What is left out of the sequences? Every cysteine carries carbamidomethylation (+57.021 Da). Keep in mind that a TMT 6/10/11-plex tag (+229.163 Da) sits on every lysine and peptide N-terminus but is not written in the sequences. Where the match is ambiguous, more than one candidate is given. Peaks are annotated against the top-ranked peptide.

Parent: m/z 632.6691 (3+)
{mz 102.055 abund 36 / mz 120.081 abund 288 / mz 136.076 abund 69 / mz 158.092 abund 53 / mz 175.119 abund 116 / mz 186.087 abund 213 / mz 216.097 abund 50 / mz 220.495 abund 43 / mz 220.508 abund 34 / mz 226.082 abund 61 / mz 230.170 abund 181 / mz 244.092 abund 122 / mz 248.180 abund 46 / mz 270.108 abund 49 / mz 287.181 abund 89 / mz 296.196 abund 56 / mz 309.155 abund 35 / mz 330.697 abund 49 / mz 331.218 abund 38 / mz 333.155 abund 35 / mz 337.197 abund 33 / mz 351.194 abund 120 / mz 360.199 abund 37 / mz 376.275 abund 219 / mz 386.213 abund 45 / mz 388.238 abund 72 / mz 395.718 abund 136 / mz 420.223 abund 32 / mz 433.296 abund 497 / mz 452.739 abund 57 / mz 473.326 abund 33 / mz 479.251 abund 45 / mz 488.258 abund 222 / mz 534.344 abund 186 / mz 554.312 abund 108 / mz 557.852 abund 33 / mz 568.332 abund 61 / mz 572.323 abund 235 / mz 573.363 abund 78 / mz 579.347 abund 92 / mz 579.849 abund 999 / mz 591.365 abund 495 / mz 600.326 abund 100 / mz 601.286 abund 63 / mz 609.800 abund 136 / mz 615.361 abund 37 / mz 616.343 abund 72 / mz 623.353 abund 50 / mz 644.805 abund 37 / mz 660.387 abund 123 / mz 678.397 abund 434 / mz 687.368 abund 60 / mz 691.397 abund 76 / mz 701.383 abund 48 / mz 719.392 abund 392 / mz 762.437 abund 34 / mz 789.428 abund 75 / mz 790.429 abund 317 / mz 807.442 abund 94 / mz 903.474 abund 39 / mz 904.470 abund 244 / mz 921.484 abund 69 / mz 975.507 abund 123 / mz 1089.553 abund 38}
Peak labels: 102.055 is imm. E | 120.081 is imm. F | 158.092 is AN-CO internal | 186.087 is AN internal | 216.097 is GTG internal | 226.082 is NE-H2O internal | 230.170 is whole tag | 244.092 is NE internal | 287.181 is y(4)-H2O(2+) | 330.697 is y(5)-H2O(2+) | 331.218 is b(1) | 333.155 is FAN internal | 376.275 is y(1) | 388.238 is b(2) | 433.296 is y(2) | 534.344 is y(3) | 554.312 is b(4)-H2O | 572.323 is b(4) | 591.365 is y(4) | 660.387 is y(5)-H2O | 678.397 is y(5) | 691.397 is a(5) | 701.383 is b(5)-H2O | 719.392 is b(5) | 762.437 is a(6) | 789.428 is y(6)-H2O | 790.429 is b(6) | 807.442 is y(6) | 903.474 is y(7)-H2O | 904.470 is b(7) | 921.484 is y(7) | 975.507 is b(8) | 1089.553 is b(9)
Rank 1: TGPSFANANESGTGK (confidence 0.99)
Mods: only the fixed ones
Chemical formula: C75[13C]8H132N20[15N]2O28
Precursor error: +3.4 ppm
Bond coverage: 13 of 14
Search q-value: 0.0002
Protein match: ABC transporter substrate-binding protein (DQK91_19555, A0A6P1ZEQ2)
Position in protein: 176-190
Organism: Oceanidesulfovibrio marinus
Neutral mass: 1894.985 Da
Order taken from the database: P3-S4

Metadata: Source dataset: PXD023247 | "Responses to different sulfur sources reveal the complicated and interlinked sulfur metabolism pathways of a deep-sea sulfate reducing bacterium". The sample comes from Oceanidesulfovibrio marinus. Conditions of this sample: run type: fraction series; strain: CS1; material: cells. Enzyme used for proteolysis: trypsin. The instrument was Q Exactive Plus, and the fragmentation method was HCD.